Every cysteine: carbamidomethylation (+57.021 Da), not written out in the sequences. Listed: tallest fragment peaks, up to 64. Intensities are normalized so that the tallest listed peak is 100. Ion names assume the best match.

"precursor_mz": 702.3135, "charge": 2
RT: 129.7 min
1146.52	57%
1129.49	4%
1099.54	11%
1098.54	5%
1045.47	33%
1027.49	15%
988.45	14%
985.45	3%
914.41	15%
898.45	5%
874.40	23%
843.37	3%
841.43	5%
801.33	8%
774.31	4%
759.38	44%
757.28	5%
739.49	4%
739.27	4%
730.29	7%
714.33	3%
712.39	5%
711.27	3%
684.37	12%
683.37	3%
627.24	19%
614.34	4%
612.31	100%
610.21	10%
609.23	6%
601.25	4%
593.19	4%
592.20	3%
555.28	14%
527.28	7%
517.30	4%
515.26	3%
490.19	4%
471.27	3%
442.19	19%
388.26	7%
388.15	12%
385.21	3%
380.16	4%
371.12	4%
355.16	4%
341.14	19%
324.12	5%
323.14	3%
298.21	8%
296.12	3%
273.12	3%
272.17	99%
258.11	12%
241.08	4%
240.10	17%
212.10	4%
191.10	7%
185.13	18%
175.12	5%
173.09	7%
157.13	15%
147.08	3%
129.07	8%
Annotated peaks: 175.12 y1; 240.10 b2-H2O; 241.08 b2-NH3; 258.11 b2; 272.17 y2; 273.12 internal TGN; 341.14 b3-H2O; 388.15 internal TGND; 515.26 y4; 612.31 y5; 627.24 b6-H2O; 759.38 y6; 774.31 b7-H2O; 874.40 y7; 988.45 y8; 1045.47 y9; 1129.49 y10-NH3; 1146.52 y10
Suggested sequence: EQTGNDFPQDPR
Estimated confidence: 99%
Monoisotopic mass: 1402.6113 Da | Mass error: +0.8 ppm | Share of listed intensity explained: 61%

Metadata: organism=Schaalia odontolytica. Cells grown 24 h in BHI; SDS boiling, freeze-thaw and washes to purify cell walls; mutanolysin release of cell wall proteins; FASP trypsin digestion; C18 cleanup; nanoLC-MS/MS on Orbitrap Fusion. Sample conditions: material: cell wall; medium: brain heart infusion (BHI) broth; time: 24 h growth; extract: mutanolysin-released cell wall proteins. The protease used was trypsin. Instrument | Orbitrap Fusion.